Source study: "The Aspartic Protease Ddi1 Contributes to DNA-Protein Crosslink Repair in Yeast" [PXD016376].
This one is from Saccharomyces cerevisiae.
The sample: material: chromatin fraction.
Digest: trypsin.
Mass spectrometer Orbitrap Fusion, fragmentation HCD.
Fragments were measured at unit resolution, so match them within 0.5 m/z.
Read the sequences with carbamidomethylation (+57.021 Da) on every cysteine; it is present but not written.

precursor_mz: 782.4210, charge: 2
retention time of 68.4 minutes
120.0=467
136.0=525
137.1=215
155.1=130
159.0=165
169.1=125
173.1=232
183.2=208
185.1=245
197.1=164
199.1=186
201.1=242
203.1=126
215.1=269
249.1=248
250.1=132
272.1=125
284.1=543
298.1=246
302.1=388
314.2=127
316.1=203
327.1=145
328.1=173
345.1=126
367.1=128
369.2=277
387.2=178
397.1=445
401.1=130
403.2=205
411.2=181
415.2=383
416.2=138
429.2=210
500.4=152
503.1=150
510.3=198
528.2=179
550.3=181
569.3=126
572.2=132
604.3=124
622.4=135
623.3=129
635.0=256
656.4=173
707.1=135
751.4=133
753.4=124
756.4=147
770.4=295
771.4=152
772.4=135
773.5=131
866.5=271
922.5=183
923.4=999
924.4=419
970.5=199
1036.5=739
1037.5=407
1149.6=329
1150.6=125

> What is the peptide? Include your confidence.
#1 VDSIIIGGGMAFTFK(+8.01) (confidence 98%)

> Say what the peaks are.
y1 (155.1) | y3 (403.2) | y4 (550.3) | y8 (866.5) | y9 (923.4) | y10 (1036.5) | y11 (1149.6) | b2 (215.1) | b4 (415.2) | b5 (528.2) | y5-NH3 (604.3) | b2-H2O (197.1) | b4-H2O (397.1) | b5-H2O (510.3) | a4 (387.2) | b3-H2O or y2-H2O (284.1) | y2 or b3 (302.1) | imm. F (120.0) | b4 M+1 (416.2) | y9 M+1 (924.4) | y10 M+1 (1037.5) | y11 M+1 (1150.6)

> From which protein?
Phosphoglycerate kinase (PGK1, P00560), residues 229 to 243.

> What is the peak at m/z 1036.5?
m/z 1036.5: y10, the last 10 residues (IGGGMAFTFK), charge 1+.